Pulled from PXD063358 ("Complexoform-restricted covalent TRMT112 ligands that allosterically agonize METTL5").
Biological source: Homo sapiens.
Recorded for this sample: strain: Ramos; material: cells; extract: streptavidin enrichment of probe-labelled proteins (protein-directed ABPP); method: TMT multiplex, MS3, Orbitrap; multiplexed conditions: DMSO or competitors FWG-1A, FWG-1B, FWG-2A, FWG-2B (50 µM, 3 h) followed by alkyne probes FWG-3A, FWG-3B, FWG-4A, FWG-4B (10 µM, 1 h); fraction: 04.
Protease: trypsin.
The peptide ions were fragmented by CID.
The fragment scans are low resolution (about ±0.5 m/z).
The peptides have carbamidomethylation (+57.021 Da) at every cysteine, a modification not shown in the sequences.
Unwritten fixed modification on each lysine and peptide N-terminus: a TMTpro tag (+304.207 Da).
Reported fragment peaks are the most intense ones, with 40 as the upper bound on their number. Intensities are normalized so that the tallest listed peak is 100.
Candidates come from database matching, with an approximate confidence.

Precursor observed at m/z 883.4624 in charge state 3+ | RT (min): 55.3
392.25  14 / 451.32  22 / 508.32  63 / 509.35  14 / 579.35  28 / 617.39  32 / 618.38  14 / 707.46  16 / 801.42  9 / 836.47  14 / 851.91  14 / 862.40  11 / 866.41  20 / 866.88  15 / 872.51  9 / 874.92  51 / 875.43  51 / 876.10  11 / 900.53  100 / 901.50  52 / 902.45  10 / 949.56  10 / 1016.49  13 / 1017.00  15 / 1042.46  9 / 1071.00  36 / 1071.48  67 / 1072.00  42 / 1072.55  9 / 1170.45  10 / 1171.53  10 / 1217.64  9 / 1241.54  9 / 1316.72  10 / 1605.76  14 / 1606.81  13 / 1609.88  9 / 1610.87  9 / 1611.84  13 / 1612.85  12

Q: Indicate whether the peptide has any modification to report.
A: No, there is none to report.

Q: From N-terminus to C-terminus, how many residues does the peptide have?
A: Length: 19 residues.

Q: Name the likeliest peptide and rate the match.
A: SPQPSVPEQSDNELEQAGK
ID confidence: 0.99

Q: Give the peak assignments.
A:
| m/z | ion |
|---|---|
| 392.25 | b1 |
| 451.32 | y1 |
| 508.32 | y2 |
| 509.35 | y2 isotope |
| 579.35 | y3 |
| 617.39 | b3 |
| 618.38 | b3 isotope |
| 707.46 | y4 |
| 801.42 | b5 |
| 836.47 | y5 |
| 866.41 | y13-NH3++ or y13-H2O++ |
| 872.51 | a6 |
| 875.43 | y13++ |
| 900.53 | b6 |
| 901.50 | b6 isotope |
| 949.56 | y6 |
| 1017.00 | y16++ |
| 1071.48 | b17++ |
| 1072.00 | y17-H2O++ or y17-NH3++ |

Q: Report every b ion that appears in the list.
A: b1, b3, b5, b6 and b17.

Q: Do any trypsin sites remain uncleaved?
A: No missed cleavages.

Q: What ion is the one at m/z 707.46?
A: Ion: y4. m/z: 707.46. Corresponds to the last 4 residues (QAGK), charge 1+.